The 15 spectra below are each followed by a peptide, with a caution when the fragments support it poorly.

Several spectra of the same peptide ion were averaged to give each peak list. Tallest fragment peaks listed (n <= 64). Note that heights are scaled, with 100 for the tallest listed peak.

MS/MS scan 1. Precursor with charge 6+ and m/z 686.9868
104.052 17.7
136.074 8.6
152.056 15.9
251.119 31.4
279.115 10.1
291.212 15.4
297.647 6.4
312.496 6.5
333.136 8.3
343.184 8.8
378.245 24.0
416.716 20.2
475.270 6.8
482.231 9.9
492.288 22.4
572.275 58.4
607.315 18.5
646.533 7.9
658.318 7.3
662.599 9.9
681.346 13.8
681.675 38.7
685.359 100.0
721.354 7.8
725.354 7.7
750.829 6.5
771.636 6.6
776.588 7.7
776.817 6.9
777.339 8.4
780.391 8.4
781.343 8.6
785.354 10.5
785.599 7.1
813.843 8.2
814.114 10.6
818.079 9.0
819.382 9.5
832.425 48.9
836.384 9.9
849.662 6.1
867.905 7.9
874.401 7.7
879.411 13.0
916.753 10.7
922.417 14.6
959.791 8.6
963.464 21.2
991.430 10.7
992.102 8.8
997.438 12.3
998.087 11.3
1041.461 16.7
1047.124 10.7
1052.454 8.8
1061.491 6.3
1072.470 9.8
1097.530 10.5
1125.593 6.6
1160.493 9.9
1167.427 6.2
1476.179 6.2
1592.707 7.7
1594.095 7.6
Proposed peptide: [+144.1021]-SPENLFMFDQEYNINEDHK[+144.1021]GEINNNDNDNSK[+144.1021] (prob. 90%)
Explained intensity: 45%
Stretches of unproven order: S1-N4, F8-N25
Peak identities: {"291.21": "y1", "378.25": "y2", "492.29": "y3", "607.32": "y4", "721.35": "y5", "836.38": "y6", "572.28": "b4", "685.36": "b5", "832.43": "b6", "963.46": "b7", "1160.49": "y9-H2O", "251.12": "internal-FM-CO", "279.12": "internal-FM", "104.05": "imm(M)", "136.07": "imm(Y)"}

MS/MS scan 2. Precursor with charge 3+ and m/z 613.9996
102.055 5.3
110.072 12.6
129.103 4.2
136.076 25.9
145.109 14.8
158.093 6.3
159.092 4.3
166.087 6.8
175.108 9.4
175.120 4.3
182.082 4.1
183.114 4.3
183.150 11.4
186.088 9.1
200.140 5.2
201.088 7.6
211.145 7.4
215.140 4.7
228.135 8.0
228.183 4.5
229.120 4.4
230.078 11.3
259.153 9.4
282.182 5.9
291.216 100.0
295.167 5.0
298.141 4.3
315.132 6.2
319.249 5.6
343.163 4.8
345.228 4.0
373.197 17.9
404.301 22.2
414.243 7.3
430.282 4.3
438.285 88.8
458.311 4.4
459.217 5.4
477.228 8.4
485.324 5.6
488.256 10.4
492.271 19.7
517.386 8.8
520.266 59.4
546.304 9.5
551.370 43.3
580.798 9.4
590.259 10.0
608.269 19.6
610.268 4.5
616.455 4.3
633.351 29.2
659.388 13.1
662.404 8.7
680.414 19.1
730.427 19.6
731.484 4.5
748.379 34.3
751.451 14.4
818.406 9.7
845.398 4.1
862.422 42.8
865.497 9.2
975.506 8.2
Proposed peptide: [+144.1021]-NNFIDNLNAELFK[+144.1021] (prob. 99%)
Explained intensity: 66%
Stretches of unproven order: none
Peak identities: {"291.22": "y1", "438.29": "y2", "551.37": "y3", "680.41": "y4", "751.45": "y5", "865.50": "y6", "259.15": "b1", "373.20": "b2", "520.27": "b3", "633.35": "b4", "748.38": "b5", "862.42": "b6", "975.51": "b7", "662.40": "y4-H2O", "845.40": "b6-NH3", "492.27": "a3", "158.09": "internal-NA-CO", "186.09": "internal-NA", "200.14": "internal-NL-CO", "201.09": "internal-AE", "228.14": "internal-NL", "229.12": "internal-ID", "230.08": "internal-DN", "315.13": "internal-NAE", "343.16": "internal-IDN", "102.06": "imm(E)", "145.11": "intact tag"}

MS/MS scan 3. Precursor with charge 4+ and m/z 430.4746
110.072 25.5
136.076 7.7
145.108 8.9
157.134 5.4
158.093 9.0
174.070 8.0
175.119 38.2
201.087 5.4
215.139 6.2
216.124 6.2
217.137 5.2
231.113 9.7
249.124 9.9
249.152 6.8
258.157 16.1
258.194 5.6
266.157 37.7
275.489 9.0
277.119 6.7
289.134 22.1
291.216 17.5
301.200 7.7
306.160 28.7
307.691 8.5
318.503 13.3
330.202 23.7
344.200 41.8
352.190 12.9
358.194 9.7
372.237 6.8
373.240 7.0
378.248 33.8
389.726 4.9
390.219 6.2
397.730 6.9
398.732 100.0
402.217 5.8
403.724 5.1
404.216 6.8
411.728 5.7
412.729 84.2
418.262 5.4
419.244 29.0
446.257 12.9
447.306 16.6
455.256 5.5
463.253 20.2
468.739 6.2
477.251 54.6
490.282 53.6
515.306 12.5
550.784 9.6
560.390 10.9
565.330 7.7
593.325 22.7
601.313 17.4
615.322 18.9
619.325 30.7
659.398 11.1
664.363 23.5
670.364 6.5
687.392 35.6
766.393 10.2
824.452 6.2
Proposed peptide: [+144.1021]-SRLGEHEFEALMR (prob. 99%)
Explained intensity: 53%
Stretches of unproven order: S1-E5
Peak identities: {"175.12": "y1", "306.16": "y2", "419.24": "y3", "490.28": "y4", "619.33": "y5", "766.39": "y6", "687.39": "b5", "344.20": "b5²⁺", "824.45": "b6", "412.73": "b6²⁺", "275.49": "b6³⁺", "477.25": "b7²⁺", "318.50": "b7³⁺", "550.78": "b8²⁺", "158.09": "y1-NH3", "289.13": "y2-NH3", "402.22": "y3-NH3", "601.31": "y5-H2O", "670.36": "b5-NH3", "403.72": "b6-H2O²⁺", "404.22": "b6-NH3²⁺", "468.74": "b7-NH3²⁺", "659.40": "a5", "201.09": "internal-EA", "249.12": "internal-EF-CO", "277.12": "internal-EF", "110.07": "imm(H)", "145.11": "intact tag"}

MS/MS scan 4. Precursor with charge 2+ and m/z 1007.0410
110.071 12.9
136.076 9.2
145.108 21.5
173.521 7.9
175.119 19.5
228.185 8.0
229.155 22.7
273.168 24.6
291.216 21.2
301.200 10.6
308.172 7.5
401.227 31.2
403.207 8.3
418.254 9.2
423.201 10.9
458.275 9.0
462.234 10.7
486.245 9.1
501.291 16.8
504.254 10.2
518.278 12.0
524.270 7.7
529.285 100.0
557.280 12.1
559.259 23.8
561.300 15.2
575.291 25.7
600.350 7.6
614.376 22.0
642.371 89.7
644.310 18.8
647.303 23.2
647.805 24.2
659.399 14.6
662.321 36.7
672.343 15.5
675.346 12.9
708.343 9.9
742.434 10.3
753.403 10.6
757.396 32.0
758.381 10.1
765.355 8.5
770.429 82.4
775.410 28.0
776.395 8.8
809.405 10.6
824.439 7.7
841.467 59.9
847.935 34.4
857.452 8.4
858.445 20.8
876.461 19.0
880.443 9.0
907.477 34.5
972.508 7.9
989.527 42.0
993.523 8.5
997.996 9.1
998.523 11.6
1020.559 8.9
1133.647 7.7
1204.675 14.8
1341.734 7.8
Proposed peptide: [+144.1021]-NDANIHALLPHSLSPNR (prob. 90%)
Explained intensity: 16%
Stretches of unproven order: N1-N4, P10-N16
Peak identities: {"175.12": "y1", "907.48": "y8", "1020.56": "y9", "1133.65": "y10", "1204.68": "y11", "1341.73": "y12", "559.26": "b4", "672.34": "b5", "809.41": "b6", "880.44": "b7", "993.52": "b8", "998.52": "prec-NH3²⁺", "110.07": "imm(H)", "145.11": "intact tag"}

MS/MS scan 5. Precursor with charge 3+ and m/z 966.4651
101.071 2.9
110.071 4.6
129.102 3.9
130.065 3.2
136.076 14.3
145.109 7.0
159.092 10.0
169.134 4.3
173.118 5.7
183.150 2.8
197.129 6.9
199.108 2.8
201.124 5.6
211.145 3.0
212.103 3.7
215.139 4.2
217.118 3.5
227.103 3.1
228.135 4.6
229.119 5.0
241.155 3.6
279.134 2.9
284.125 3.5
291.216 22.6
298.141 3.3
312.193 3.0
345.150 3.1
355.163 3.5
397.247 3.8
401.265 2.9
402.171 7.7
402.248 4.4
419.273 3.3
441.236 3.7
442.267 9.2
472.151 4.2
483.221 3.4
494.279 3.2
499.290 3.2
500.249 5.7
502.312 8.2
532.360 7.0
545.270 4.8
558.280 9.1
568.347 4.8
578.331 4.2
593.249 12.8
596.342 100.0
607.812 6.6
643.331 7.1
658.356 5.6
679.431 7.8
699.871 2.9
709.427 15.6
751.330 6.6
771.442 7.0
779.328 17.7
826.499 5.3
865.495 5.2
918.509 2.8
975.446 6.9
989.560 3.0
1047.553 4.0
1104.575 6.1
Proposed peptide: [+144.1021]-SC[+57.0215]SNWPVINFTNDDNYFFLQK[+144.1021] (prob. 90%)
Explained intensity: 29%
Stretches of unproven order: S1-N4, P6-V7, I8-N15
Peak identities: {"291.22": "y1", "419.27": "y2", "532.36": "y3", "679.43": "y4", "826.50": "y5", "989.56": "y6", "593.25": "b4", "779.33": "b5", "975.45": "b7", "401.27": "y2-H2O", "402.25": "y2-NH3", "751.33": "a5", "101.07": "imm(Q)", "136.08": "imm(Y)", "159.09": "imm(W)", "145.11": "intact tag"}

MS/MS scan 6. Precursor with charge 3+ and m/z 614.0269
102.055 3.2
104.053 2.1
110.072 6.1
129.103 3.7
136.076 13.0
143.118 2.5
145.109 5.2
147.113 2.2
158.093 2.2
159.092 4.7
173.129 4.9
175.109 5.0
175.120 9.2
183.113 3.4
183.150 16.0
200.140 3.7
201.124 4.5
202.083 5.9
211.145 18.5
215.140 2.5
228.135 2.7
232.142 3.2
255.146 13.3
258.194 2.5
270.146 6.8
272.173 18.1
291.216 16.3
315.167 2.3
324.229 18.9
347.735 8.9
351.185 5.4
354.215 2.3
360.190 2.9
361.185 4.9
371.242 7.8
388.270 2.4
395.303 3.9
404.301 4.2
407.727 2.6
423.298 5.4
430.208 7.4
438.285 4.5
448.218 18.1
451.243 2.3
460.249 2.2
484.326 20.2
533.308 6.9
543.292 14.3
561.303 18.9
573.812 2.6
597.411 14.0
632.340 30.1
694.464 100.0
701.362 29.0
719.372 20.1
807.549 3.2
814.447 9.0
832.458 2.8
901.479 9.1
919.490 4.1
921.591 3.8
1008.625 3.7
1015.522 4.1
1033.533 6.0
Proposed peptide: [+144.1021]-SESIASLSNIPLLVPR (prob. 99%)
Explained intensity: 83%
Stretches of unproven order: none
Peak identities: {"175.12": "y1", "272.17": "y2", "371.24": "y3", "484.33": "y4", "597.41": "y5", "694.46": "y6", "347.74": "y6²⁺", "807.55": "y7", "921.59": "y8", "1008.63": "y9", "232.14": "b1", "361.19": "b2", "448.22": "b3", "561.30": "b4", "632.34": "b5", "719.37": "b6", "832.46": "b7", "919.49": "b8", "1033.53": "b9", "158.09": "y1-NH3", "255.15": "y2-NH3", "354.22": "y3-NH3", "430.21": "b3-H2O", "543.29": "b4-H2O", "701.36": "b6-H2O", "814.45": "b7-H2O", "901.48": "b8-H2O", "1015.52": "b9-H2O", "533.31": "a4", "173.13": "internal-SI-CO", "183.11": "internal-SI-H2O", "183.15": "internal-IP-CO", "200.14": "internal-NI-CO", "201.12": "internal-SI", "202.08": "internal-SN", "211.15": "internal-IP", "228.14": "internal-NI", "315.17": "internal-LSN", "324.23": "internal-IPL", "423.30": "internal-PLLV", "102.06": "imm(E)", "145.11": "intact tag"}

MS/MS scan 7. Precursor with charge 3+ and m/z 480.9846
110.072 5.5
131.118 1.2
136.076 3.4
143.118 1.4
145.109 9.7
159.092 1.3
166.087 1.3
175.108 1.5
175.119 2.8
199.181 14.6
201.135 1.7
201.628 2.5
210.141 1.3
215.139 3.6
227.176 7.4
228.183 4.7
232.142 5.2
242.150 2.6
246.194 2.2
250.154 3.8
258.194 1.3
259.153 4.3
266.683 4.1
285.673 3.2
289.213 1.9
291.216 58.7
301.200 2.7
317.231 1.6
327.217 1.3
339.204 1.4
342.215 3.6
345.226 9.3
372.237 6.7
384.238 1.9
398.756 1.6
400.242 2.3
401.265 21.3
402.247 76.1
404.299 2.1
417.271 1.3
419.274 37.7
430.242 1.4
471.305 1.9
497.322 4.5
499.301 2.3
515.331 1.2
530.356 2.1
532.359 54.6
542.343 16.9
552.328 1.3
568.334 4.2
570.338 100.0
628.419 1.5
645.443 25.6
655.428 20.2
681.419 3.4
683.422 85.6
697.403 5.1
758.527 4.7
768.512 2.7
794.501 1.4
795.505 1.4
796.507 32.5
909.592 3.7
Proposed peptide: [+144.1021]-SLGPALLLLQK[+144.1021] (prob. 99%)
Explained intensity: 87%
Stretches of unproven order: none
Peak identities: {"291.22": "y1", "419.27": "y2", "210.14": "y2²⁺", "532.36": "y3", "266.68": "y3²⁺", "645.44": "y4", "758.53": "y5", "232.14": "b1", "345.23": "b2", "402.25": "b3", "499.30": "b4", "570.34": "b5", "683.42": "b6", "796.51": "b7", "909.59": "b8", "401.27": "y2-H2O", "201.63": "y2-NH3²⁺", "515.33": "y3-NH3", "628.42": "y4-NH3", "327.22": "b2-H2O", "384.24": "b3-H2O", "552.33": "b5-H2O", "317.23": "a2", "471.31": "a4", "542.34": "a5", "655.43": "a6", "768.51": "a7", "199.18": "internal-LL-CO", "227.18": "internal-LL", "242.15": "internal-LQ", "339.20": "internal-LGPA", "145.11": "intact tag"}

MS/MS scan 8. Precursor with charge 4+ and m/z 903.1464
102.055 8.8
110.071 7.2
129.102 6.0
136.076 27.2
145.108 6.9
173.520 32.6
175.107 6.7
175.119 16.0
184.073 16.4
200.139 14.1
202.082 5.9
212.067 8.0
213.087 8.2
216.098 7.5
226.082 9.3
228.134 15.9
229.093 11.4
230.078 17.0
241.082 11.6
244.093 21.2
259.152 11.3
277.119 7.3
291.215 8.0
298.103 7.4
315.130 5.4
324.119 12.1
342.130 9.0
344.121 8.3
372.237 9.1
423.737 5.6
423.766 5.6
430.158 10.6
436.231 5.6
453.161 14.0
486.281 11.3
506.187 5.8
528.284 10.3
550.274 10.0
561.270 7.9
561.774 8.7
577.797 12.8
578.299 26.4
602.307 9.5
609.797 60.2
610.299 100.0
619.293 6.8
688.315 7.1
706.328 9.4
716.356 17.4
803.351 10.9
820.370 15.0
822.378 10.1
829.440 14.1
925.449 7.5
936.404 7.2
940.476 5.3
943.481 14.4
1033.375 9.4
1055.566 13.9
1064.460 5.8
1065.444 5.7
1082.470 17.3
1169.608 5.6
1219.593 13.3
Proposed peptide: [+144.1021]-NINDNININNDNFEINEADVFDNSS[+79.9663]NNFR (prob. 80%) / [+144.1021]-NINDNININNDNFEINEADVFDNS[+79.9663]SNNFR (prob. 10%)
Peak identities (first sequence): {"175.12": "y1", "436.23": "y3", "550.27": "y4", "1033.38": "y8", "259.15": "b1", "372.24": "b2", "486.28": "b3", "1055.57": "b8", "1169.61": "b9", "619.29": "y5-H3PO4", "706.33": "y6-H3PO4", "820.37": "y7-H3PO4", "1082.47": "y9-H3PO4", "925.45": "b7-NH3", "102.06": "imm(E)", "145.11": "intact tag"}

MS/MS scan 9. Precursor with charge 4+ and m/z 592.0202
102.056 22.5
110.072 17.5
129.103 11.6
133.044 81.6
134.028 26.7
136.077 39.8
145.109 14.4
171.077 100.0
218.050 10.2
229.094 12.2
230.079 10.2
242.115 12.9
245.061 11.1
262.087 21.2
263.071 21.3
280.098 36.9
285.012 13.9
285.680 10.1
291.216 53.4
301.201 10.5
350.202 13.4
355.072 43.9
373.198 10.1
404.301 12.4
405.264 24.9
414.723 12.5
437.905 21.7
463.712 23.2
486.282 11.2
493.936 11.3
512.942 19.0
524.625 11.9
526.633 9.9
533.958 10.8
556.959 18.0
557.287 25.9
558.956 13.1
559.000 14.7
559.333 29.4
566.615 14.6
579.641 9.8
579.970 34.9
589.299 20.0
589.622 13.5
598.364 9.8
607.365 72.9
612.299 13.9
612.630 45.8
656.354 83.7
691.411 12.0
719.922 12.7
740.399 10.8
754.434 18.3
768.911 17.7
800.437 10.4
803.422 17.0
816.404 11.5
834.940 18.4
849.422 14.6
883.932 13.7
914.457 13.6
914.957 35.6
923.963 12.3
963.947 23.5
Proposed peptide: [+144.1021]-RLSS[+79.9663]EEIK[+144.1021]PAGC[+57.0215]C[+57.0215]SAAC[+57.0215]T (prob. 55%) / [+144.1021]-RLS[+79.9663]SEEIK[+144.1021]PAGC[+57.0215]C[+57.0215]SAAC[+57.0215]T (prob. 35%)
Peak identities (first sequence): {"280.10": "y2", "463.71": "b6²⁺", "656.35": "b8²⁺", "437.91": "b8³⁺", "740.40": "b10²⁺", "493.94": "b10³⁺", "768.91": "b11²⁺", "512.94": "b11³⁺", "102.06": "y1-H2O", "262.09": "y2-H2O", "285.68": "b4-H3PO4²⁺", "350.20": "b5-H3PO4²⁺", "414.72": "b6-H3PO4²⁺", "607.37": "b8-H3PO4²⁺", "691.41": "b10-H3PO4²⁺", "719.92": "b11-H3PO4²⁺", "963.95": "b14-NH3²⁺", "133.04": "imm(C(cam))", "145.11": "intact tag"}

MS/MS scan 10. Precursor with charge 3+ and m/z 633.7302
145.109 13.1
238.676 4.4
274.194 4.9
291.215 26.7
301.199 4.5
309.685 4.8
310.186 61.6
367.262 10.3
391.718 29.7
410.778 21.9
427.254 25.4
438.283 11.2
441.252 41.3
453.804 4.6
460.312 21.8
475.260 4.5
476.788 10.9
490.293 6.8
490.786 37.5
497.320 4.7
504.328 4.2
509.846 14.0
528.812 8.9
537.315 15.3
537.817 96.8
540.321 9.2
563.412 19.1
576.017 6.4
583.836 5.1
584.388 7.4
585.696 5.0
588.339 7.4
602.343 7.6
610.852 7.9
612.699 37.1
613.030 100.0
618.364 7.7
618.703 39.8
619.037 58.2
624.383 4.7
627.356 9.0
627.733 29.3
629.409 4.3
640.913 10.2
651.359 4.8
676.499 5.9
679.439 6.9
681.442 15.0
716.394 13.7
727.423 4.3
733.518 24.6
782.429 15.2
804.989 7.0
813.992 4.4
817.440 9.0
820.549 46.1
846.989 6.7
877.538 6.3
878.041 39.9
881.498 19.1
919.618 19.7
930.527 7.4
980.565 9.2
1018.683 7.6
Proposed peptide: [+144.1021]-SK[+144.1021]DYVVVSGLK[+144.1021]K[+144.1021] (prob. 99%)
Explained intensity: 45%
Stretches of unproven order: S1-D3
Peak identities: {"291.22": "y1", "563.41": "y2", "676.50": "y3", "733.52": "y4", "367.26": "y4²⁺", "820.55": "y5", "410.78": "y5²⁺", "919.62": "y6", "460.31": "y6²⁺", "1018.68": "y7", "509.85": "y7²⁺", "640.91": "y9²⁺", "310.19": "b3²⁺", "782.43": "b4", "391.72": "b4²⁺", "881.50": "b5", "441.25": "b5²⁺", "980.57": "b6", "490.79": "b6²⁺", "540.32": "b7²⁺", "583.84": "b8²⁺", "804.99": "b11²⁺", "602.34": "b3-NH3", "627.73": "prec-H2O³⁺", "145.11": "intact tag"}

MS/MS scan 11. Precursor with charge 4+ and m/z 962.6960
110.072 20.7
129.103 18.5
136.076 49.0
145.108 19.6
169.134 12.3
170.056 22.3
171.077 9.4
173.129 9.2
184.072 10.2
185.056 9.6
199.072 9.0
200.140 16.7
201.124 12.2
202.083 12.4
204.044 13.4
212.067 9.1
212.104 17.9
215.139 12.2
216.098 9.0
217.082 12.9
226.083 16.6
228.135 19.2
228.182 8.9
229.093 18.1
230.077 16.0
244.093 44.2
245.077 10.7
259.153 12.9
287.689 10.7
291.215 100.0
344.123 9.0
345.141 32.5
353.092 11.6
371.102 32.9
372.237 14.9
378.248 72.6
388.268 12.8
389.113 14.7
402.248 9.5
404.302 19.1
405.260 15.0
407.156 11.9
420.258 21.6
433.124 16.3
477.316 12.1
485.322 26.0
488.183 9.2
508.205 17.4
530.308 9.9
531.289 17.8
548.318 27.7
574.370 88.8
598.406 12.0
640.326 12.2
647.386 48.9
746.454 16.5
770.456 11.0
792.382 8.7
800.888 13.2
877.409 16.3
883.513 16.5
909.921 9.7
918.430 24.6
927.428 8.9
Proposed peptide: [+144.1021]-NILIGDHENETNEETYEDENELDNNGQPVSK[+144.1021] (prob. 90%)
Explained intensity: 42%
Stretches of unproven order: G5-D6, H7-E10, T11-Q27
Peak identities: {"291.22": "y1", "378.25": "y2", "477.32": "y3", "574.37": "y4", "287.69": "y4²⁺", "259.15": "b1", "372.24": "b2", "485.32": "b3", "598.41": "b4", "770.46": "b6", "640.33": "b10²⁺", "918.43": "b15-H2O²⁺", "344.12": "internal-DNN", "345.14": "internal-NET", "110.07": "imm(H)", "136.08": "imm(Y)", "145.11": "intact tag"}

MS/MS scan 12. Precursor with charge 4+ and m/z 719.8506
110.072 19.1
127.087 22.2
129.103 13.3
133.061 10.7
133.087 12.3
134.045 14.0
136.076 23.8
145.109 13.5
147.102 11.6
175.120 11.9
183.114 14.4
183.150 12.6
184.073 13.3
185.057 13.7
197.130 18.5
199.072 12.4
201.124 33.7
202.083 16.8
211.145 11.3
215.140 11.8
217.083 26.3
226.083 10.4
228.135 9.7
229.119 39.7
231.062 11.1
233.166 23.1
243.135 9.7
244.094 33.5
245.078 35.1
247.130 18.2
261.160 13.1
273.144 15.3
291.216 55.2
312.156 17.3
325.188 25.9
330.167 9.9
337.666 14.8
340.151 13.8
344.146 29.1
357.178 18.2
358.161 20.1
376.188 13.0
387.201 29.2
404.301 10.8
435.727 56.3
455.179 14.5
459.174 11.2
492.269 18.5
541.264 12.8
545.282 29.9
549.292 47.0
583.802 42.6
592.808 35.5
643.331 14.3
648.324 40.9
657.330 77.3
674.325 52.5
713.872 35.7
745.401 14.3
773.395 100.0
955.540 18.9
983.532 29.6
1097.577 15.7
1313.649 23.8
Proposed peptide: [+144.1021]-REDEVPINSELFIDELDDLDQLD (prob. 99%)
Explained intensity: 80%
Stretches of unproven order: R1-D3, F12-Q21
Peak identities: {"134.05": "y1", "247.13": "y2", "545.28": "b3", "273.14": "b3²⁺", "674.33": "b4", "337.67": "b4²⁺", "773.40": "b5", "387.20": "b5²⁺", "435.73": "b6²⁺", "983.53": "b7", "492.27": "b7²⁺", "1097.58": "b8", "549.29": "b8²⁺", "592.81": "b9²⁺", "1313.65": "b10", "657.33": "b10²⁺", "713.87": "b11²⁺", "229.12": "y2-H2O", "357.18": "y3-H2O", "358.16": "y3-NH3", "583.80": "b9-H2O²⁺", "648.32": "b10-H2O²⁺", "745.40": "a5", "955.54": "a7", "183.15": "internal-PI-CO", "184.07": "internal-NS-H2O", "197.13": "internal-VP", "199.07": "internal-SE-H2O", "202.08": "internal-NS", "211.15": "internal-PI", "215.14": "internal-EL-CO", "217.08": "internal-SE", "228.14": "internal-IN", "231.06": "internal-DD", "233.17": "internal-LF-CO", "243.14": "internal-EL", "244.09": "internal-DQ", "245.08": "internal-ED", "261.16": "internal-LF", "312.16": "internal-SEL-H2O", "325.19": "internal-PIN", "330.17": "internal-SEL", "344.15": "internal-DEV", "376.19": "internal-FID", "459.17": "internal-DDLD", "541.26": "internal-PINSE", "145.11": "intact tag"}

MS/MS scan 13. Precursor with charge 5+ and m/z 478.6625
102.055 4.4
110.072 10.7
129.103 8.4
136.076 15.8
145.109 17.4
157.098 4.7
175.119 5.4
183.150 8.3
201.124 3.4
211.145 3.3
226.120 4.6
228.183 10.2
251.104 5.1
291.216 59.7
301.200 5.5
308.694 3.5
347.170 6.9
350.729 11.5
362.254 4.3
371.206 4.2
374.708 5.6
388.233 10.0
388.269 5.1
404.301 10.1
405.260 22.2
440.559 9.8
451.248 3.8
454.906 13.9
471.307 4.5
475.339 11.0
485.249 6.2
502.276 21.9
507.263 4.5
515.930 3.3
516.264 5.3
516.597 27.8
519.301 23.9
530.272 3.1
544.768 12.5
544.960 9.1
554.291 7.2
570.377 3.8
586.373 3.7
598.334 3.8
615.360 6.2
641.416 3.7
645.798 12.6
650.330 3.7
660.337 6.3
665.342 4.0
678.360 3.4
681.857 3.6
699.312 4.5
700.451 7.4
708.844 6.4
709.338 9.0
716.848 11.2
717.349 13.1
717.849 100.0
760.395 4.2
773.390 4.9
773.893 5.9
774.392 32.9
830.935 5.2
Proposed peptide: [+144.1021]-SDK[+144.1021]EWNRDDLLPLNNK[+144.1021] (prob. 99%)
Explained intensity: 58%
Stretches of unproven order: S1-D2, K3-E4, W5-D8, P12-L13
Peak identities: {"291.22": "y1", "405.26": "y2", "519.30": "y3", "347.17": "b2", "374.71": "b4²⁺", "660.34": "b8²⁺", "440.56": "b8³⁺", "717.85": "b9²⁺", "774.39": "b10²⁺", "516.60": "b10³⁺", "830.94": "b11²⁺", "554.29": "b11³⁺", "388.23": "y2-NH3", "502.28": "y3-NH3", "615.36": "y4-NH3", "708.84": "b9-H2O²⁺", "709.34": "b9-NH3²⁺", "183.15": "internal-LP-CO", "211.15": "internal-LP", "102.06": "imm(E)", "145.11": "intact tag"}

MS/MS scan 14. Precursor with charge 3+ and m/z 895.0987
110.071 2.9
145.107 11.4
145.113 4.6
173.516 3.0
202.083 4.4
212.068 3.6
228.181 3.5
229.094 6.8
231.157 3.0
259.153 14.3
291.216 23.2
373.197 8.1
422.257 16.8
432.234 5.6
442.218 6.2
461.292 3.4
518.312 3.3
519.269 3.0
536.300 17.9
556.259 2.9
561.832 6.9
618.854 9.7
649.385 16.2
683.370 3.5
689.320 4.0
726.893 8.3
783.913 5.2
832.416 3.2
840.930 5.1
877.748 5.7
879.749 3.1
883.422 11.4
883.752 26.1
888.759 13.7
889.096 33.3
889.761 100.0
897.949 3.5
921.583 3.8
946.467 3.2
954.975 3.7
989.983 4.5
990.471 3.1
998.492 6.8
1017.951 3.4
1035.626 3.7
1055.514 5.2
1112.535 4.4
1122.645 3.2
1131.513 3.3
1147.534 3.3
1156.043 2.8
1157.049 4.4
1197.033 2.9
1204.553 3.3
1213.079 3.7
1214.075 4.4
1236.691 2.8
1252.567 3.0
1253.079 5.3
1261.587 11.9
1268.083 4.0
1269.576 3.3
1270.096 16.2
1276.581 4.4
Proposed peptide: [+144.1021]-NNSNNSNNNNSENSNK[+144.1021]LNMK[+144.1021] (prob. 99%)
Explained intensity: 55%
Stretches of unproven order: none
Peak identities: {"291.22": "y1", "422.26": "y2", "536.30": "y3", "649.39": "y4", "921.58": "y5", "461.29": "y5²⁺", "1035.63": "y6", "518.31": "y6²⁺", "1122.65": "y7", "561.83": "y7²⁺", "1236.69": "y8", "618.85": "y8²⁺", "683.37": "y9²⁺", "726.89": "y10²⁺", "783.91": "y11²⁺", "840.93": "y12²⁺", "897.95": "y13²⁺", "954.98": "y14²⁺", "998.49": "y15²⁺", "1055.51": "y16²⁺", "1112.54": "y17²⁺", "1156.04": "y18²⁺", "1213.08": "y19²⁺", "259.15": "b1", "373.20": "b2", "1017.95": "b16²⁺", "1131.51": "b18²⁺", "1197.03": "b19²⁺", "519.27": "y3-NH3", "832.42": "y12-NH3²⁺", "946.47": "y14-NH3²⁺", "989.98": "y15-NH3²⁺", "1147.53": "y18-NH3²⁺", "1204.55": "y19-NH3²⁺", "442.22": "b3-H2O", "556.26": "b4-H2O", "231.16": "a1", "432.23": "a3", "889.10": "prec-H2O³⁺", "202.08": "internal-NS", "229.09": "internal-NN", "145.11": "intact tag", "990.47": "y15-NH3²⁺+i"}

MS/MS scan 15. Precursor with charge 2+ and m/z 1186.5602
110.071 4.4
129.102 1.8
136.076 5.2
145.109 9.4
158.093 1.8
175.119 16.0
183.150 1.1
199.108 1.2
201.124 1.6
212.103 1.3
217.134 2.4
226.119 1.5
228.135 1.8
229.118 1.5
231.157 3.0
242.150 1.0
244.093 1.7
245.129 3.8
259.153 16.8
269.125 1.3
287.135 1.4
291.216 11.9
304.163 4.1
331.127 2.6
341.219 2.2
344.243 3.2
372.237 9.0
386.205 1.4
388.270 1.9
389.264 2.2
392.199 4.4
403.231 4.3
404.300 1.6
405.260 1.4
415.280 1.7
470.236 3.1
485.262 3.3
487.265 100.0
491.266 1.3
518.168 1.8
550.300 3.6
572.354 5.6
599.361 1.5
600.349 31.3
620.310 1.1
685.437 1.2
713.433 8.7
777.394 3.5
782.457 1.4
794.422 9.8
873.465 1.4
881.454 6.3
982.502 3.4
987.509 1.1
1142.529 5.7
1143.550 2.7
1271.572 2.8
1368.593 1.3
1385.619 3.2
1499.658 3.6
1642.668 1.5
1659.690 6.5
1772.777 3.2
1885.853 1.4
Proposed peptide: [+144.1021]-NLDIIC[+57.0215]NNEC[+57.0215]TSPFFVER (prob. 99%)
Explained intensity: 85%
Stretches of unproven order: P13-F14
Peak identities: {"175.12": "y1", "304.16": "y2", "403.23": "y3", "550.30": "y4", "794.42": "y6", "881.45": "y7", "982.50": "y8", "1142.53": "y9", "1271.57": "y10", "1385.62": "y11", "1499.66": "y12", "1659.69": "y13", "1772.78": "y14", "1885.85": "y15", "259.15": "b1", "372.24": "b2", "487.27": "b3", "600.35": "b4", "713.43": "b5", "873.47": "b6", "987.51": "b7", "158.09": "y1-NH3", "287.14": "y2-NH3", "386.21": "y3-NH3", "777.39": "y6-NH3", "1368.59": "y11-NH3", "1642.67": "y13-NH3", "470.24": "b3-NH3", "231.16": "a1", "344.24": "a2", "572.35": "a4", "685.44": "a5", "201.12": "internal-LD-CO", "217.13": "internal-PF-CO", "229.12": "internal-LD", "244.09": "internal-NE", "245.13": "internal-PF", "392.20": "internal-PFF", "491.27": "internal-PFFV", "518.17": "internal-C[+57.0215]NNE", "620.31": "internal-PFFVE", "145.11": "intact tag", "1143.55": "y9+i"}

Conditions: Organism: Plasmodium falciparum. Fragmentation type: HCD.